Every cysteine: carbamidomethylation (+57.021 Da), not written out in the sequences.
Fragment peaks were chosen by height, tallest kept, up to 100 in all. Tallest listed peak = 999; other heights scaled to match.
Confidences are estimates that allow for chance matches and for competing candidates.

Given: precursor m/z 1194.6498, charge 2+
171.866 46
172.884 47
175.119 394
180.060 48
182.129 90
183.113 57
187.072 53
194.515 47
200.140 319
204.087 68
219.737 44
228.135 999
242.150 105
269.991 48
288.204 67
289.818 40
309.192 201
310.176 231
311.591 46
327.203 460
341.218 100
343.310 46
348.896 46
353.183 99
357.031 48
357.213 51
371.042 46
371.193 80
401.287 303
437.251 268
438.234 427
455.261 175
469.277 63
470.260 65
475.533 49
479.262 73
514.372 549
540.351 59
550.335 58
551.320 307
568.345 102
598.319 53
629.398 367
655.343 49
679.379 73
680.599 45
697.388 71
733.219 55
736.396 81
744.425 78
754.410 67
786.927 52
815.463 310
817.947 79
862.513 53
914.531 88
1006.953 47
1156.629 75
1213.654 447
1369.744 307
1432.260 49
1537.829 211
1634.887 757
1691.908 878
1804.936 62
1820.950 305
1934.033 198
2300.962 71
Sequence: QVVQLEGPPAGVGNQVADDILIR (confidence 99%)
Modifications: none
Formula: C104H174N30O34
Calculated mass: 2387.2809 Da
Precursor mass error: +1.7 ppm
Bonds covered: 18 of 22
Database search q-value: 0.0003
Measured neutral mass: 2387.285 Da
Order not shown by the fragments: Q1-V2, P9-A10, G11-V12, N14-Q15
Labelled peaks:
175.12,y(1)
187.07,EG internal
200.14,a(2)
228.14,b(2)
242.15,QL internal
288.20,y(2)
309.19,b(3)-H2O
310.18,b(3)-NH3
327.20,b(3)
341.22,VQL internal
353.18,QLE-H2O internal
371.19,QLE internal
401.29,y(3)
437.25,b(4)-H2O
438.23,b(4)-NH3
455.26,b(4)
470.26,VQLE internal
479.26,PPAGVG internal
514.37,y(4)
540.35,a(5)
550.34,b(5)-H2O
551.32,b(5)-NH3
568.35,b(5)
598.32,y(11)-H2O++
629.40,y(5)
679.38,b(6)-H2O
697.39,b(6)
736.40,b(7)-H2O
744.43,y(6)
754.41,b(7)
815.46,y(7)
817.95,y(16)++
914.53,y(8)
1156.63,y(10)
1213.65,y(11)
1369.74,y(13)
1537.83,y(15)
1634.89,y(16)
1691.91,y(17)
1820.95,y(18)
1934.03,y(19)

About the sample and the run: Protease: trypsin. MS/MS acquired on Q Exactive.